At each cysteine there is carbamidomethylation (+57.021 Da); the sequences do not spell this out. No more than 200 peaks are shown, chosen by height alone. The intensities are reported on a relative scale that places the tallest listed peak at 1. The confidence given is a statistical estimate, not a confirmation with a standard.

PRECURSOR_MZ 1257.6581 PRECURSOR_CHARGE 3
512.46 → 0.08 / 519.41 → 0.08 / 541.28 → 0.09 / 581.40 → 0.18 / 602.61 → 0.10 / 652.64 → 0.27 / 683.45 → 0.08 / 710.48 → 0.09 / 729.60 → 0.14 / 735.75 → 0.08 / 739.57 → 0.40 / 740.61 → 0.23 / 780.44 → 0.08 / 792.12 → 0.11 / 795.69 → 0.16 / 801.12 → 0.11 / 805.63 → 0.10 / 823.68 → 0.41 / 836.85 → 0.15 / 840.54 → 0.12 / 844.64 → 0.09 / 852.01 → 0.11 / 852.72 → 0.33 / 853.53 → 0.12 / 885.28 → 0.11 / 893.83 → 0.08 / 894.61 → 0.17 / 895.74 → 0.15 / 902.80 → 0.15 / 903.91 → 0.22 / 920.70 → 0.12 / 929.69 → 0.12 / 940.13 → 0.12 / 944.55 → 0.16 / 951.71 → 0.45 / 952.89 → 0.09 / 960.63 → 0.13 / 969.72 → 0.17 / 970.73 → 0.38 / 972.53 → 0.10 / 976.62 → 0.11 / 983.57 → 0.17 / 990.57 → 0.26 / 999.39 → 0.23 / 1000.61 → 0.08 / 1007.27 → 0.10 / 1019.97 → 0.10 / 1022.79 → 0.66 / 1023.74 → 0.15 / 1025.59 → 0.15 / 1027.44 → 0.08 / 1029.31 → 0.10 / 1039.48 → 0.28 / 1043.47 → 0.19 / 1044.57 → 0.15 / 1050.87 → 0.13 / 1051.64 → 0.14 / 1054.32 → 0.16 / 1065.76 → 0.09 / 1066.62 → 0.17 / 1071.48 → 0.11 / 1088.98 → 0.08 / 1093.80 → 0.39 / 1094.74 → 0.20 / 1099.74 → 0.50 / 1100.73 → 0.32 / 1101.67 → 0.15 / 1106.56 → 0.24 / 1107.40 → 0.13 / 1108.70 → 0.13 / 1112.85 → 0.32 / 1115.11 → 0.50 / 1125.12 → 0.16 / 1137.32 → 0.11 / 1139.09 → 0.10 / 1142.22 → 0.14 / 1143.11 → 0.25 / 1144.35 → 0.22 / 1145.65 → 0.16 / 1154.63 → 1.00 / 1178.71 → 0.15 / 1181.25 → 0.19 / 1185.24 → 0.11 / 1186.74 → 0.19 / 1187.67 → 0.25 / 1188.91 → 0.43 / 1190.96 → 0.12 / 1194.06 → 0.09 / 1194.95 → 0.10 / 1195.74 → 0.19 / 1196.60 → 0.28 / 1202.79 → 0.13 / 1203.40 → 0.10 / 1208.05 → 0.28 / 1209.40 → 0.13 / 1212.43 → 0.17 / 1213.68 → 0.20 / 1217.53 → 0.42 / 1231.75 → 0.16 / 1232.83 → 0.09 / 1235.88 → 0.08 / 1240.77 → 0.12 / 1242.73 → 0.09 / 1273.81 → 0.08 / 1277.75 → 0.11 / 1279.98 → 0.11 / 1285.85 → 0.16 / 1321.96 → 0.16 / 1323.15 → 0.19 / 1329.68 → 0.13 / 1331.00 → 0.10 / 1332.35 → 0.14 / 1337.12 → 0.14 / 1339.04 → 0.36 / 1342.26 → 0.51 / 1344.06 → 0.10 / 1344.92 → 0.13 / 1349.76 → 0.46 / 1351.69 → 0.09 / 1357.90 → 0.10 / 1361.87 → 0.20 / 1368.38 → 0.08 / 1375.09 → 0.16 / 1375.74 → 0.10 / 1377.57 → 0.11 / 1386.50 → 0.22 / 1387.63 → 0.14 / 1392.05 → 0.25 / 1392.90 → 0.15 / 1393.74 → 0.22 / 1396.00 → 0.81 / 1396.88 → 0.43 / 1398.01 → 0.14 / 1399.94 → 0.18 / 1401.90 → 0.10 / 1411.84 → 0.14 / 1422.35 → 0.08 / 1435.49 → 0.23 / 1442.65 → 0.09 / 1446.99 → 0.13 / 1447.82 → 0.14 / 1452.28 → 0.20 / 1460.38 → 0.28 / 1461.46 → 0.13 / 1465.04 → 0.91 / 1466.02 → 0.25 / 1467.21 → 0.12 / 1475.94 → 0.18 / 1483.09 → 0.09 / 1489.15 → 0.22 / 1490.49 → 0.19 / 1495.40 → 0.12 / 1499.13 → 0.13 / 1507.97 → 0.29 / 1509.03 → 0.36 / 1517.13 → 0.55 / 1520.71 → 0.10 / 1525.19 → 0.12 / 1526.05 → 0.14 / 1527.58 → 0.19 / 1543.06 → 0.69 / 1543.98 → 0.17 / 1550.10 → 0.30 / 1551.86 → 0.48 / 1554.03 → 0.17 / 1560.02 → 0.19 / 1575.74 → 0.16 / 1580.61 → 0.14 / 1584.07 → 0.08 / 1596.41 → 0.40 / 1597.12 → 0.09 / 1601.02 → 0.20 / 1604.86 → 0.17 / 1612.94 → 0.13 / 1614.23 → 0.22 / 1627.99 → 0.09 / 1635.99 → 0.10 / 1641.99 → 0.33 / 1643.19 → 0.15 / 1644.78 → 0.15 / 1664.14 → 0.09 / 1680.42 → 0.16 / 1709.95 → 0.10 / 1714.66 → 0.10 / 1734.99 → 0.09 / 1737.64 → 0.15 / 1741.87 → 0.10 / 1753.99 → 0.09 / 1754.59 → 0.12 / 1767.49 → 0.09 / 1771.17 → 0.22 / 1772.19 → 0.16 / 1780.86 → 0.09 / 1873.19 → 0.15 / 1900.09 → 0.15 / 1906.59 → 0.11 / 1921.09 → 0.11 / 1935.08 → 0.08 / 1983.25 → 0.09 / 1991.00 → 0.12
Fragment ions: 652.64: y6, 739.57: y7, 852.72: y8, 951.71: y9, 1022.79: y10, 1093.80: y11, 1194.95: y12, 1339.04: y14, 1396.00: y15, 1543.06: y16, 1641.99: y17, 1771.17: y18, 1154.63: y23++, 1337.12: y26++, 710.48: b6, 823.68: b7, 970.73: b8, 1099.74: b9, 1186.74: b10, 1349.76: b11, 1601.02: b13, 1900.09: b16, 1065.76: b18++, 1115.11: b19++, 1188.91: b20++, 1217.53: b21++, 1460.38: b27++, 1517.13: b28++, 1737.64: b33++, 1526.05: y16-NH3, 805.63: b7-H2O, 1447.82: b12-NH3, 740.61: y7 M+1, 853.53: y8 M+1, 952.89: y9 M+1, 1023.74: y10 M+1, 1094.74: y11 M+1, 1100.73: b9 M+1, 1396.88: y15 M+1, 1543.98: y16 M+1, 1772.19: y18 M+1
Call: R(+10)VSIDELFESYDK(+8)GELTEVFGSGTAAVISPVGTLR(+10) (very high)
Theoretical neutral mass: 3769.9409 Da | Backbone bonds with an ion: 22 of 34 | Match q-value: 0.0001 | Protein's organism: Staphylococcus aureus | Precursor neutral mass: 3769.952 Da | Order not fixed by the main ion series: R1-E6, G14-L16, S22-G23, P30-T33, L34-R35

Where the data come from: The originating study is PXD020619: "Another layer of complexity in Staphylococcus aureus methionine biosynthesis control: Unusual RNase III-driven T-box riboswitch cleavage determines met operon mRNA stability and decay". The material is from Staphylococcus aureus subsp. aureus str. Newman. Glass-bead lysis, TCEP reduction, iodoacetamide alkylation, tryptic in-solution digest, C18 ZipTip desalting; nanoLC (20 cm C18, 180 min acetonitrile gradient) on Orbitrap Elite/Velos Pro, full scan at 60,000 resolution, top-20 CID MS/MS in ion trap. Proteins were subjected to digestion with trypsin. Fragmentation: CID. The fragment scans are low resolution (about ±0.5 m/z).